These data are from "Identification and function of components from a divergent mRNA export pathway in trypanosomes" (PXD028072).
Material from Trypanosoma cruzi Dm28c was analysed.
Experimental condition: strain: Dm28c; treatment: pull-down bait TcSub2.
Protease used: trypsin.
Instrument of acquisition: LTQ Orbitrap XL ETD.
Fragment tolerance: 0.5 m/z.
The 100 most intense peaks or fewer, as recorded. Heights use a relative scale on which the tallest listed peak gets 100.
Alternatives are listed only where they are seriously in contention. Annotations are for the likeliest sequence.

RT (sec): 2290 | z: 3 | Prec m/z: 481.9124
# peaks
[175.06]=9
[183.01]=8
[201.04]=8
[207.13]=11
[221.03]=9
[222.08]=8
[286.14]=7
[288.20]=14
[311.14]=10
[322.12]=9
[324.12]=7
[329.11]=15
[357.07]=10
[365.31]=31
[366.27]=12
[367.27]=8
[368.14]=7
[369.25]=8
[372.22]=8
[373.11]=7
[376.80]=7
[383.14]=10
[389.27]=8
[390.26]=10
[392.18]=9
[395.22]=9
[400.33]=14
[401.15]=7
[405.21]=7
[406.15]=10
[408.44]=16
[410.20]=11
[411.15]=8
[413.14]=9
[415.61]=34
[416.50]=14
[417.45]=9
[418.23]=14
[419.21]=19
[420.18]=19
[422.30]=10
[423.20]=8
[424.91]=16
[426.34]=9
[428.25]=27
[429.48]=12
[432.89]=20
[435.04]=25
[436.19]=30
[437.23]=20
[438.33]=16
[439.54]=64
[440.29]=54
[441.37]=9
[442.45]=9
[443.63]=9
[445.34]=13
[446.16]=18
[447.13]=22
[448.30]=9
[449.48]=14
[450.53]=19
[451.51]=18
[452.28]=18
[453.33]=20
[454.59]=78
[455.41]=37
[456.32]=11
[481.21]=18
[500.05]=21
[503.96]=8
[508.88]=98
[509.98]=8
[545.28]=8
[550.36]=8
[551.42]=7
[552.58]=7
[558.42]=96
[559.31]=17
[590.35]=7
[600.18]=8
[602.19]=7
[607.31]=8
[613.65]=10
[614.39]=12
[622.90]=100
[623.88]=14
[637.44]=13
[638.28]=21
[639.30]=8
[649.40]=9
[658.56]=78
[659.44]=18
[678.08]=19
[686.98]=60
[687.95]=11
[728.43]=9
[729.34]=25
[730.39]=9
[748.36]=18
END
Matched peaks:
y1 175.06
b4 329.11
y6(2+) 365.31
y7(2+) or y10(3+) 415.61
b5 428.25
y11(3+) 439.54
y8(2+) 508.88
y9(2+) 558.42
y10(2+) 622.90
y11(2+) 658.56
y12(2+) 686.98
y6 729.34
y6+i 730.39
Top candidate: AGAEVWTPDDKVR (99%)
Formula: C63H98N18O21
Calculated mass: 1442.7154 Da
Matched intensity: 35%
Backbone bonds with an ion: 7 of 12
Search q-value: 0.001
From protein: Putative 2-aminoethylphosphonate:pyruvateaminotransferase-likeprotein,putative (TCDM_03984, V5DIW5)
Location: 124-136
Taxon: Trypanosoma cruzi